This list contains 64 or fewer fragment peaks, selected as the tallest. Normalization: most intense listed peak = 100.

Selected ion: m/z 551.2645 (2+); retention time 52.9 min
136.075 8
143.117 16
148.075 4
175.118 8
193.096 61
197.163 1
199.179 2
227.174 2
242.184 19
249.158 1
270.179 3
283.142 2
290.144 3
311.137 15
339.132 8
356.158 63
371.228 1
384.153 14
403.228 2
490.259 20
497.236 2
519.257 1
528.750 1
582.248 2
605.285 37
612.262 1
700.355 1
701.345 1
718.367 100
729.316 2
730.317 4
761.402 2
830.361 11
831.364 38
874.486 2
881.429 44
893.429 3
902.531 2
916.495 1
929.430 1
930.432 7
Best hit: [Carbamidomethyl]-YYLDSLDR 80%
Measured neutral mass: 1100.514 Da
Explained peaks:
immonium Y 136.075
y1 175.118
a1 193.096
y2 290.144
a2 356.158
b2 384.153
y3 403.228
y4 490.259
b3 497.236
y5 605.285
b4 612.262
y6-18 700.355
y6-17 701.345
y6 718.367
y7 881.429

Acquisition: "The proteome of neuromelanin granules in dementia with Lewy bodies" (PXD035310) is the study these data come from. The origin of the sample is Homo sapiens. Digestion protease: trypsin. Which instrument and fragmentation? Orbitrap Fusion Lumos and HCD.